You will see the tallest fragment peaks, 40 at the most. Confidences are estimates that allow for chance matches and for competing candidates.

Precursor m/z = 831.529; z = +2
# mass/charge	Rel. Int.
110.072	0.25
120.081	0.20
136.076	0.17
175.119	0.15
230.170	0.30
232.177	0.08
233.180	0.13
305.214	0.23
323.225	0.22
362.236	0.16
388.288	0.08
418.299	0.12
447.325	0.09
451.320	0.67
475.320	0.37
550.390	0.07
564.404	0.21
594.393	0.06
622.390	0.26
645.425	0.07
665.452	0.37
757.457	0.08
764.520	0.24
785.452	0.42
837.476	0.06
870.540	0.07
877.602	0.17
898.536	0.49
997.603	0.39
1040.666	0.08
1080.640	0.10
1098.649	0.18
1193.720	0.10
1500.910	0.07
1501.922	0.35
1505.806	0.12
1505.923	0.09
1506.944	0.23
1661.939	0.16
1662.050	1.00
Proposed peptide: (+304.21)-GLFYLVTIK(+304.21)
Posterior probability: 99%
Mods: a TMTpro tag on the N-terminus and a TMTpro tag on K9; Formula: C69[13C]14H134N12[15N]4O18; Calculated monoisotopic mass: 1661.0413 Da; Share of listed intensity explained: 71%; Backbone bonds with an ion: 8 of 8; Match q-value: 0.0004; Protein match: Methyltransferase HEMK2 (N6AMT1, A0A9F2WJE0); Measured neutral mass: 1661.043 Da; Order taken from the database: none
Fragment ions:
* 451.320 = y1 +K(+304.21)
* 564.404 = y2 +I
* 665.452 = y3 +T
* 764.520 = y4 +V
* 877.602 = y5 +L
* 1040.666 = y6 +Y
* 362.236 = b1 +(+304.21)-G
* 475.320 = b2 +L
* 622.390 = b3 +F
* 785.452 = b4 +Y
* 898.536 = b5 +L
* 997.603 = b6 +V
* 1098.649 = b7 +T
* 1080.640 = b7-H2O
* 1193.720 = b8-H2O
* 447.325 = a2
* 594.393 = a3
* 757.457 = a4
* 870.540 = a5
* 1662.050 = precursor
* 120.081 = Imm-F
* 136.076 = Imm-Y
* 305.214 = intact tag

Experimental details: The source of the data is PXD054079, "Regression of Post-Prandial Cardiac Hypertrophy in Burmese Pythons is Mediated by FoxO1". Sample from Python bivittatus. Recorded for this sample: material: heart ventricle tissue; mixed: pooled feeding timepoints (TMT multiplex). Peptides were generated by digestion with trypsin. Source instrument: Q Exactive HF-X. Where isotope peaks gave a fragment's charge, it was converted to its singly charged m/z.